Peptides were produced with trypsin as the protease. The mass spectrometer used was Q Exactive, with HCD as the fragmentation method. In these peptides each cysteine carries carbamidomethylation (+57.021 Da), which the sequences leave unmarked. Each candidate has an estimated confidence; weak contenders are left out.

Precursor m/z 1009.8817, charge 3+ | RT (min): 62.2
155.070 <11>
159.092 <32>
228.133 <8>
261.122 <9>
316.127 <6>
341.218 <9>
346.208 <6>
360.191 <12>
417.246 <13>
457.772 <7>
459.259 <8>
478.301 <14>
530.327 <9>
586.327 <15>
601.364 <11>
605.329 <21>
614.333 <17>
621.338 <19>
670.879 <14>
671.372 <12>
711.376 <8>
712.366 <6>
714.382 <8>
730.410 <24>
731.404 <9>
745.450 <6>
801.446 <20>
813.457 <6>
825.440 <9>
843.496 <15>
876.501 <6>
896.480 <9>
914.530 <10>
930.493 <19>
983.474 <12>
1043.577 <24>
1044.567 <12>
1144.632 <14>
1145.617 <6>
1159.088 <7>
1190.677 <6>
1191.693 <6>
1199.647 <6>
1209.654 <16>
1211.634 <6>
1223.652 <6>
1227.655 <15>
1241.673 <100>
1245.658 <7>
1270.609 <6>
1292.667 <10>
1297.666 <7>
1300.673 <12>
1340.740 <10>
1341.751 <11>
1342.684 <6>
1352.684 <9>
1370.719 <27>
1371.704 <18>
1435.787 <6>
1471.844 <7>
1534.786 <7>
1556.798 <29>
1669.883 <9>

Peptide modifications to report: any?
No, there is none to report.

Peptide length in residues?
It has 28 residues.

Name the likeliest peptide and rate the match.
PYVVTGLLAETTILWEPTLEAEALAAQK, probability 99%

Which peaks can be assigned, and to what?
159.092	imm. W
261.122	b2+
316.127	int WE
346.208	y3+
360.191	b3+
417.246	y4+
459.259	b4+
530.327	y5+
601.364	y6+
621.338	y12++
730.410	b7+
801.446	y8+
843.496	b8+
914.530	b9+
930.493	y9+
1043.577	b10+
1144.632	b11+
1223.652	y12-H2O+
1227.655	b12-H2O+
1241.673	y12+
1245.658	b12+
1340.740	b13-H2O+
1341.751	b13-H2O+ iso1
1352.684	y13-H2O+
1370.719	y13+
1471.844	b14+
1556.798	y14+
1669.883	y15+